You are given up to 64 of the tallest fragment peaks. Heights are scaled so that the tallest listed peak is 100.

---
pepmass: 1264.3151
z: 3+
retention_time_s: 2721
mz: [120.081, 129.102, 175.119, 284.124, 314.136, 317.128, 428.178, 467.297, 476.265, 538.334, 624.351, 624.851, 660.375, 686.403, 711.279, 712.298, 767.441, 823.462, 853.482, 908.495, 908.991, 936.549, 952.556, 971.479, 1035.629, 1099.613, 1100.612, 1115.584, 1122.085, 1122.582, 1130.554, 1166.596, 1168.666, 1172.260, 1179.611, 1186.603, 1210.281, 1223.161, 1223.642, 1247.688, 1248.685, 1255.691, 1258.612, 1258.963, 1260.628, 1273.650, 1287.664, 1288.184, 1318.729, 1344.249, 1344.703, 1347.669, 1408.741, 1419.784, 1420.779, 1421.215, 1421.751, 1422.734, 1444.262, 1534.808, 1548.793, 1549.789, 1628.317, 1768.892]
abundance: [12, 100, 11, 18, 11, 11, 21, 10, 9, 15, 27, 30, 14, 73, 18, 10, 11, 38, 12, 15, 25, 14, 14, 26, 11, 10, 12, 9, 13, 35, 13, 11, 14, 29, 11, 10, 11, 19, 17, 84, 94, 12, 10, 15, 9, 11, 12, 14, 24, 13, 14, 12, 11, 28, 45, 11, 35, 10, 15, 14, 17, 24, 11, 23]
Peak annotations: 175.119: y1 +R, 476.265: y4 +GIM, 686.403: y6 +PL, 823.462: y7 +H, 936.549: y8 +I, 1035.629: y9 +V, 1247.688: y11 +PD, 624.351: y11^2+, 1318.729: y12 +A, 1419.784: y13 +T, 908.495: y17^2+, 1122.085: y21^2+, 467.297: b5, 538.334: b6 +A, 853.482: b9 +SLD, 952.556: b10 +V, 1099.613: b11 +F, 1273.650: b12 +C[Propionamide], 1548.793: b15 +FGA, 1186.603: b23^2+, 120.081: b3-18^2+, 284.124: APD internal, 314.136: PDT internal, 428.178: PDTN internal, 624.851: y11^2+ 13C, 908.991: y17^2+ 13C, 1100.612: b11 13C, 1122.582: y21^2+ 13C, 1248.685: y11 13C, 1420.779: y13 13C, 1549.789: b15 13C
Putative peptide: GAKPIASLDVFC[Propionamide]FGAPDTNPADITAPDVIHPLGIMR
Probability: 0.40
Next best: none of these - 0.60
Neutral mass: 3789.923 Da

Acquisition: The sample material stems from Akkermansia muciniphila ATCC BAA-835. Recorded for this sample: strain: MucT (ATCC BAA-835); material: cells; medium: basal medium; treatment: vehicle control; time: 21 h. Enzyme used for proteolysis: trypsin. Note that the data were acquired on Orbitrap Exploris 480 with HCD fragmentation.